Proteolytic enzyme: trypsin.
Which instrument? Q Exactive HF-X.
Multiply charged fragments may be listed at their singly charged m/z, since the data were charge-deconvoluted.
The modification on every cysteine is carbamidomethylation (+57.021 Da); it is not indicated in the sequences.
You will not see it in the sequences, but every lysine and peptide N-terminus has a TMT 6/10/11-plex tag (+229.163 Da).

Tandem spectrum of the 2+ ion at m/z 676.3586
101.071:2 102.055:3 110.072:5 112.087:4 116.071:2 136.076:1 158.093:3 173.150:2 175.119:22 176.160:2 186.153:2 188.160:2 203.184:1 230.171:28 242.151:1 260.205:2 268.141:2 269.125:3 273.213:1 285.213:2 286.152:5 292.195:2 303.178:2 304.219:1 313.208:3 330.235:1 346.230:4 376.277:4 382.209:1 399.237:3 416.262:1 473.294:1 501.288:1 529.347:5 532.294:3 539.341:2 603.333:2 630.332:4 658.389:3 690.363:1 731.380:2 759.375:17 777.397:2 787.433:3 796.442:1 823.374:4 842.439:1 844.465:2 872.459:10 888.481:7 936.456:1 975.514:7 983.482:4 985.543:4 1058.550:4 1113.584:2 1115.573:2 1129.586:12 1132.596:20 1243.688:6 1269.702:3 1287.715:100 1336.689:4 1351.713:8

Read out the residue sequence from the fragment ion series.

The precursor sits at m/z 676.3586 with charge 2+, so the neutral mass is 1350.703 Da.

y series, read from the C-terminus, starting from water plus a proton (19.018):
y1 175.119: +156.101 = R
y2 303.178: +128.059 = Q
y3 416.262: +113.084 = L/I
y4 529.347: +113.085 = L/I
y5 658.389: +129.042 = E
y6 787.433: +129.044 = E
y7 888.481: +101.048 = T
y8 975.514: +87.033 = S
Delta (MH+ - last y): 376.20 = M(+15.99) with the terminal +229.16

Starting from a proton (1.007), the b series reads from the N-terminus:
b? 823.374: +822.367 = a gap, not read here
b? 936.456: +113.082 = L/I
Beyond the last b ion, up to the whole peptide (MH+, less water): 397.24 = a gap, not read here

The peptide that matches is M[+15.9949]STEEIIQR, with a calculated mass of 1350.702 Da. Caveat: nothing in these steps tells L from I.

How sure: almost certain
Interpreted peaks: y1 at 175.12 | y2 at 303.18 | y3 at 416.26 | y4 at 529.35 | y5 at 658.39 | y6 at 787.43 | y7 at 888.48 | y8 at 975.51 | b5 at 823.37 | b6 at 936.46 | y1-17 at 158.09 | y2-17 at 286.15 | y3-17 at 399.24 | b3-64 at 501.29 | b4-64 at 630.33 | b5-64 at 759.38 | b6-64 at 872.46 | b7-64 at 985.54 | parent at 1351.71 | Imm-Q at 101.07 | Imm-E at 102.06 | Imm-R-17 at 112.09 | cleaved tag at 230.17